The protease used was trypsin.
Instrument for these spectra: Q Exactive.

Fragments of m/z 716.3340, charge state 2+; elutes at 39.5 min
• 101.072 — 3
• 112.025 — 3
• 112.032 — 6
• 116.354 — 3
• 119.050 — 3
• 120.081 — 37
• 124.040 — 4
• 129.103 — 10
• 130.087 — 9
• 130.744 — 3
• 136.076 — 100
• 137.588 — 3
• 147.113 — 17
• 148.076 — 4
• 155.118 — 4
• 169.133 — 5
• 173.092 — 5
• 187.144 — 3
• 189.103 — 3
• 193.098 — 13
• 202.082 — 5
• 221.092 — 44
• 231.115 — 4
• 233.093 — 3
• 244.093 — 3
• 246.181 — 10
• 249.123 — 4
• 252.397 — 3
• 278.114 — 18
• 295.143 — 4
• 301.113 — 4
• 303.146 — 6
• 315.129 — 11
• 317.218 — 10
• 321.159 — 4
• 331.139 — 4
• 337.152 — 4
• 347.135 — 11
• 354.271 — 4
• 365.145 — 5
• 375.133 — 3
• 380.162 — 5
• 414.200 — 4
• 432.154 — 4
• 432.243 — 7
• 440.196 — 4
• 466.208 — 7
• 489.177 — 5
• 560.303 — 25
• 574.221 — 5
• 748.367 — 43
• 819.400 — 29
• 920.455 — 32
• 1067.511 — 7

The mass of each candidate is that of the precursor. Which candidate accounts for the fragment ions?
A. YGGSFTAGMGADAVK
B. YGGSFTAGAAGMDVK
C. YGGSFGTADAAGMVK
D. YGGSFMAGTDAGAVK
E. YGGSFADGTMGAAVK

A. The counts of b and y ions that match are 12 for A, 9 for B, 7 for C, 9 for D and 8 for E.

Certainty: 99%
Annotation: y1 = 147.11, y2 = 246.18, y3 = 317.22, y4 = 432.24, y6 = 560.30, y8 = 748.37, y9 = 819.40, y10 = 920.46, y11 = 1067.51, b2 = 221.09, b3 = 278.11, b4 = 365.15, y1-18 = 129.10, y1-17 = 130.09, b4-18 = 347.14, a2 = 193.10, a4 = 337.15, TA internal = 173.09, GGS internal = 202.08, GAD internal = 244.09, FT internal = 249.12, GADA internal = 315.13, MGAD internal = 375.13, immonium F = 120.08, immonium Y = 136.08